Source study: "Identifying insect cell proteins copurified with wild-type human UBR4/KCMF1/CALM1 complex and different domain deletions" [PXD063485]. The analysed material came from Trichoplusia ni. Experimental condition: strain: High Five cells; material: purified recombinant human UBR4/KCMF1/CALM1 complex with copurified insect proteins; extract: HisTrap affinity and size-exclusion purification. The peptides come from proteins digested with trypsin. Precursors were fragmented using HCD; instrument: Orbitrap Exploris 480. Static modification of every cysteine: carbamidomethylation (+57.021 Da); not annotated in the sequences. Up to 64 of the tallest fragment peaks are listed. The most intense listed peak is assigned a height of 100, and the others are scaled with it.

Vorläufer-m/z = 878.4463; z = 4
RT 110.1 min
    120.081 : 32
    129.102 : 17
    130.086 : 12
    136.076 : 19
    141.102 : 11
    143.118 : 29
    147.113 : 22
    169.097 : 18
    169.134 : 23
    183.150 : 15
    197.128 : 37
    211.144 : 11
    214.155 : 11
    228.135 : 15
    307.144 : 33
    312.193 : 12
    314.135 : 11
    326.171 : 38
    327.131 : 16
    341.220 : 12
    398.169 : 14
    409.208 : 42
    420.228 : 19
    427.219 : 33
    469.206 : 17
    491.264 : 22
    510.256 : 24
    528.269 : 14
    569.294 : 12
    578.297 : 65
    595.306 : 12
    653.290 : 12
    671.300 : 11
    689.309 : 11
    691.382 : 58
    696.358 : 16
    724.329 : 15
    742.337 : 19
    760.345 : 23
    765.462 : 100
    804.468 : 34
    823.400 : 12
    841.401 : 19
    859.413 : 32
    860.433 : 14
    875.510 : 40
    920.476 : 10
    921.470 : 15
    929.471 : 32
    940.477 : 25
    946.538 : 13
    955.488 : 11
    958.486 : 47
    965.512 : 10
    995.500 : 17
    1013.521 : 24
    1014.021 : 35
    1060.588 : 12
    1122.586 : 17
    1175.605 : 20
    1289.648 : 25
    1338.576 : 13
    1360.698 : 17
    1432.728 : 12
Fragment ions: [(129.102, "y1-H2O"), (130.086, "y1-NH3"), (141.102, "int(PA-CO)"), (147.113, "y1"), (169.097, "int(PA)"), (169.134, "int(VP-CO)"), (183.150, "int(PL-CO)"), (197.128, "int(VP)"), (211.144, "int(PL)"), (307.144, "y2"), (312.193, "int(PLT)"), (326.171, "int(PVE)"), (327.131, "b4-H2O"), (398.169, "b5-H2O"), (420.228, "y3"), (427.219, "int(PVET)"), (469.206, "b6-H2O"), (491.264, "y4"), (528.269, "int(PVETT)"), (569.294, "int(PLTDAA)"), (578.297, "y5"), (595.306, "int(PAPLTD)"), (671.300, "b8-H2O"), (689.309, "b8"), (691.382, "y6"), (742.337, "b9-H2O"), (760.345, "b9"), (804.468, "y7"), (841.401, "b10-H2O"), (859.413, "b10"), (875.510, "y8"), (920.476, "y18-H2O^2"), (929.471, "y18^2"), (940.477, "b11-H2O"), (946.538, "y9"), (958.486, "b11"), (1013.521, "y20^2"), (1014.021, "y20^2 13C"), (1060.588, "y10"), (1175.605, "y11"), (1289.648, "y12"), (1360.698, "y13")]
Top candidate: ESAGAATTAVVPVETTPAPLTDAANDNAALLSALCK
Conf.: 99%
Mods: only the fixed ones; Explained intensity: 68%; Bonds covered: 19 of 35; Taxon: Trichoplusia ni